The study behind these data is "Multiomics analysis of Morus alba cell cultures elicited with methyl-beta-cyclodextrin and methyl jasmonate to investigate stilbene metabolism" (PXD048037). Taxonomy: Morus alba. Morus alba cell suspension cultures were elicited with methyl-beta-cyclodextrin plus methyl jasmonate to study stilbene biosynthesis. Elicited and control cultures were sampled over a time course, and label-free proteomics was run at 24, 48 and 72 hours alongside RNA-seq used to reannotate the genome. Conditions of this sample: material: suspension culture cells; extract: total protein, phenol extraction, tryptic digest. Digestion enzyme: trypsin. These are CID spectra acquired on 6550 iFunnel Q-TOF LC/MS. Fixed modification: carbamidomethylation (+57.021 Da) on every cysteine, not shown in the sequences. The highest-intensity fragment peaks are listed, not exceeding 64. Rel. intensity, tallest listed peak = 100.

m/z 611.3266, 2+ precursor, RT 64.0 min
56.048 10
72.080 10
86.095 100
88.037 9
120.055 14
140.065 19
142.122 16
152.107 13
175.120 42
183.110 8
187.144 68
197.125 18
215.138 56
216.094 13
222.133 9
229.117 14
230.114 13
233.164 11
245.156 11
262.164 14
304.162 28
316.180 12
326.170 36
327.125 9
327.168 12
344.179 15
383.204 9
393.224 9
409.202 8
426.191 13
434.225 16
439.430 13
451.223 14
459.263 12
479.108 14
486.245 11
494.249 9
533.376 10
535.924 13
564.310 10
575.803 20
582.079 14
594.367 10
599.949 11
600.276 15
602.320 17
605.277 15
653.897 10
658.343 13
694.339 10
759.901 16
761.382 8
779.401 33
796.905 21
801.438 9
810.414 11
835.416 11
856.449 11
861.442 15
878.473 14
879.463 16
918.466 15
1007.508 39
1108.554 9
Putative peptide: LTEVSQLFER 99%
Formula: C54H88N14O18
Calculated mass: 1220.6401 Da
Precursor mass error: -1.2 ppm
Share of listed intensity explained: 52%
Bond coverage: 8 of 9
Order not fixed by the main ion series: S5-Q6
Peak identities: [(86.10, "imm(L/I)"), (187.14, "a2"), (215.14, "b2"), (175.12, "y1"), (1007.51, "y8"), (326.17, "b3-18"), (779.40, "y6"), (304.16, "y2"), (197.13, "b2-18"), (602.32, "prec-18(2+)"), (861.44, "y7-17"), (344.18, "b3"), (451.22, "y3"), (878.47, "y7"), (229.12, "EV internal"), (658.34, "b6"), (316.18, "a3"), (72.08, "imm(V)"), (564.31, "y4"), (1108.55, "y9"), (761.38, "y6-18")]